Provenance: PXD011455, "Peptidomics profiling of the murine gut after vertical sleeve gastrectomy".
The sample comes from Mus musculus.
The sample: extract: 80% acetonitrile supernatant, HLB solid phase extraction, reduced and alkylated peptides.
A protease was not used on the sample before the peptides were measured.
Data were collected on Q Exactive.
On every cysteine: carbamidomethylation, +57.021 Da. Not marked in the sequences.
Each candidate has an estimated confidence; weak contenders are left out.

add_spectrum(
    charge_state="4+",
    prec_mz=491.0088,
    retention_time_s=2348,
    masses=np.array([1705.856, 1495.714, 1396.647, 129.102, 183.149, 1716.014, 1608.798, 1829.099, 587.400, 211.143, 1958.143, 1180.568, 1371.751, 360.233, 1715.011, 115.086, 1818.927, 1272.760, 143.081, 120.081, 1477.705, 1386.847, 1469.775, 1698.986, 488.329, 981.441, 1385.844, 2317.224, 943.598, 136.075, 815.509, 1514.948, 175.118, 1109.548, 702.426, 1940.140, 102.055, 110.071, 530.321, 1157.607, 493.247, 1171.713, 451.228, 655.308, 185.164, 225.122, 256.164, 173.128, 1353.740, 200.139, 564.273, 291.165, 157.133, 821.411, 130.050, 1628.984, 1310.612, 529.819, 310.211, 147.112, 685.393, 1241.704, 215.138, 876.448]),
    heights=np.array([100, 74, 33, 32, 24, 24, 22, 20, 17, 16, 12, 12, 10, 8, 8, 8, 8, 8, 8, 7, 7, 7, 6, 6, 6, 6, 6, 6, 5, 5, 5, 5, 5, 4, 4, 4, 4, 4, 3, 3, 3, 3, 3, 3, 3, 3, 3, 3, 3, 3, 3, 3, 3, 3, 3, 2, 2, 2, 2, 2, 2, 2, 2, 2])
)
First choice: AALPIVSEAKCKESWGSK
Confidence in the match: firm, 99%
Other possibilities: none close
PTMs: only the fixed ones
Chemical formula: C86H141N23O27S
Calculated monoisotopic mass: 1960.0088 Da
Precursor mass error: -1.4 ppm
Bonds covered: 12 of 17
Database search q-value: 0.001
Observed mass: 1960.006 Da
Order taken from the database: A9-K10, K12-E13, S14-W15, G16-S17
Assignments:
y_1 147.112
y_3 291.165
y_5 564.273
y_7 821.411
y_8 981.441
y_10 1180.568
y_11 2+ 655.308
y_12 1396.647
y_13 1495.714
y_14 1608.798
y_15 1705.856
y_16 1818.927
b_2 143.081
b_3 256.164
y_1-H2O 129.102
y_13-H2O 1477.705
a_2 115.086
internal LP-CO 183.149
internal AK 200.139
internal LP 211.143
internal PIV 310.211
E immonium 102.055